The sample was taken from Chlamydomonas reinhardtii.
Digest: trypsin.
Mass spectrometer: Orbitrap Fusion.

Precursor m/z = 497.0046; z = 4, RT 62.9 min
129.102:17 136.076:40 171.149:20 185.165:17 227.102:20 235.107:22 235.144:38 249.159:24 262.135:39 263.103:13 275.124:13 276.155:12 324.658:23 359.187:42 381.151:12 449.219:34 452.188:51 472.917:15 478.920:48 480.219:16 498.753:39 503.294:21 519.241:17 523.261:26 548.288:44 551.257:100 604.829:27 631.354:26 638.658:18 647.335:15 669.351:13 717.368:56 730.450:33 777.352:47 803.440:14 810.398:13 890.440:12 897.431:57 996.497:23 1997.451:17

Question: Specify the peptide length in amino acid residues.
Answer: It has 18 residues.

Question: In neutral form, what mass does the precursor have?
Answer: 1983.989 Da, where the mass equals 4 times (m/z − 1.00728).

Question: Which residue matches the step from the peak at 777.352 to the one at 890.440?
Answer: It works out to 113.088, which fits leucine or isoleucine (L/I) (residue mass 113.084).

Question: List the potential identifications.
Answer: AGAHDVPEIVVSYKNEEK
How sure: near certain

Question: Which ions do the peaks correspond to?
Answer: y1-H2O+ (129.102), imm(Y) (136.076), int(PE) (227.102), y2+ (276.155), b7++ (324.658), int(GAHD) (381.151), y7++ (449.219), b5+ (452.188), y12+++ (478.920), y8++ (498.753), y4+ (519.241), a6+ (523.261), y9++ (548.288), b6+ (551.257), y10++ (604.829), y17+++ (638.658), y5+ (647.335), y11++ (669.351), b8+ (777.352), y6+ (810.398), b9+ (890.440), y7+ (897.431), y8+ (996.497)

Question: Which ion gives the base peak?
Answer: m/z 551.257, ion b6+, the first 6 residues (AGAHDV), charge 1+.